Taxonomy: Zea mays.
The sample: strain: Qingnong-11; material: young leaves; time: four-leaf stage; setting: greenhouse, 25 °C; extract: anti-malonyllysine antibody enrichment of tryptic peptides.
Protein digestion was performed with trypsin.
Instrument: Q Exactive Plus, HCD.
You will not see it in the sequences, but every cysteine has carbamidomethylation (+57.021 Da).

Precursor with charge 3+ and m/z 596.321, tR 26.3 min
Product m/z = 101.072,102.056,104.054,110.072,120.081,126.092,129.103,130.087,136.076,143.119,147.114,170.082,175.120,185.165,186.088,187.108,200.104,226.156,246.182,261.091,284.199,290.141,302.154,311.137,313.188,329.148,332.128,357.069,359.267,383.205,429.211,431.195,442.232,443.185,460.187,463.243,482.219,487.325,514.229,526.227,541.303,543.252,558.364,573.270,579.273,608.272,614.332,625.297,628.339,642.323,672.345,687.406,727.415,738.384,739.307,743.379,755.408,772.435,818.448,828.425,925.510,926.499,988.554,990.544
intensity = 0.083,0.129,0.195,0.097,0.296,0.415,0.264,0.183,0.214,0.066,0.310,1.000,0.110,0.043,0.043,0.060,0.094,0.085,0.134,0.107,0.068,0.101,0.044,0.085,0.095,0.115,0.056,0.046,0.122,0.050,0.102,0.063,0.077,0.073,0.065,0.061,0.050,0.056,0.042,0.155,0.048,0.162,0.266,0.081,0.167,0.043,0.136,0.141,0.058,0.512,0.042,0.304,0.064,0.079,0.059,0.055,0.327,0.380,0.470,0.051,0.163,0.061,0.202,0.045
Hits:
1. KANDNVLK(+86.00)MEAQLVK [very strong]
Formula: C76H131N21O26S
Intensity explained: 50%
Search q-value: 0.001
Order not fixed by the main ion series: K1-D4
Peak labels: 101.072 [imm Q] | 102.056 [imm E] | 104.054 [imm M] | 129.103 [y1-H2O] | 130.087 [y1-NH3] | 147.114 [y1] | 246.182 [y2] | 313.188 [internal AQL] | 329.148 [internal DNV] | 332.128 [internal MEA] | 359.267 [y3] | 429.211 [b4] | 442.232 [internal DNVL] | 443.185 [internal NDNV] | 460.187 [internal MEAQ] | 487.325 [y4] | 526.227 [b5-NH3] | 541.303 [internal NVLK(+86.00)] | 543.252 [b5] | 558.364 [y5] | 614.332 [a6] | 625.297 [b6-NH3] | 642.323 [b6] | 687.406 [y6] | 727.415 [a7] | 738.384 [b7-NH3] | 755.408 [b7] | 818.448 [y7]